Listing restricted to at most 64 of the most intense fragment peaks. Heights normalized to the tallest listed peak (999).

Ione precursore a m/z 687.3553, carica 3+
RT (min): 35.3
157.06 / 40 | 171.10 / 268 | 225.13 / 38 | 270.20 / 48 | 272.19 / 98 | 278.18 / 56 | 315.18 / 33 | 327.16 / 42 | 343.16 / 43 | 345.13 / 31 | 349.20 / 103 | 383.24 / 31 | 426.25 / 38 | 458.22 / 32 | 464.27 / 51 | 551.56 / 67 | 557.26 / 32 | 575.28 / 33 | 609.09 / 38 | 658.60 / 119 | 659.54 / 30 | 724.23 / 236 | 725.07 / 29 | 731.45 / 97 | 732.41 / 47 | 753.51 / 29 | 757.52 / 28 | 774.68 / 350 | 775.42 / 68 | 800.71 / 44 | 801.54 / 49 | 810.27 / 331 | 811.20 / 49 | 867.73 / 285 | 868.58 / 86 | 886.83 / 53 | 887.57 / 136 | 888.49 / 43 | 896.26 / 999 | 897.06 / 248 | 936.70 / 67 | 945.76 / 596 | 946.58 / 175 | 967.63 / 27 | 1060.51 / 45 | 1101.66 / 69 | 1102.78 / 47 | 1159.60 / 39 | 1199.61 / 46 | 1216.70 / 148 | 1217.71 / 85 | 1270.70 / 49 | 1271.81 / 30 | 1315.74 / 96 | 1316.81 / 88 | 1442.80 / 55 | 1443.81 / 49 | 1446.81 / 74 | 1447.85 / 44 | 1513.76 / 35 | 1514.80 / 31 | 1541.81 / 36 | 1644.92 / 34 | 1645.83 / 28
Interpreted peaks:
896.26  y17(2+)
945.76  y18(2+)
774.68  y14(2+)
810.27  y15(2+)
867.73  y16(2+)
171.10  b2
724.23  y13(2+)
1216.70  y11
887.57  y8
658.60  y12(2+)
349.20  y3
731.45  y7
1315.74  y12
1316.81  y12 isotope
1217.71  y11 isotope
1446.81  y13
1101.66  y10
936.70  y18-H2O(2+)
551.56  y10(2+)
278.18  y2
464.27  y4
270.20  b3
732.41  y7 isotope
1102.78  y10 isotope
1199.61  y11-NH3
1060.51  b11
1447.85  y13 isotope
888.49  y8 isotope
327.16  b4
609.09  y11(2+)
Best match: AVVGDATMVDTLRPAVDAMK [0.99]
Elemental formula: C87H150N24O29S2
Error: -0.1 ppm
Intensity explained: 73%
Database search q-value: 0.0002
Order taken from the database: A1-V2, P14-V16, M19-K20

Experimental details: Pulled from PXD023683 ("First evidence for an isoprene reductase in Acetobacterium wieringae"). Conditions of this sample: organism: enrichment culture (Acetobacterium wieringae and Comamonas sp.); material: cells; medium: H2/bicarbonate minimal medium; treatment: no isoprene; time: 10 days. Proteins were cut into peptides with trypsin. The spectra come from Orbitrap Fusion Lumos, and fragmentation was by HCD. Fragment tolerance: 0.5 m/z.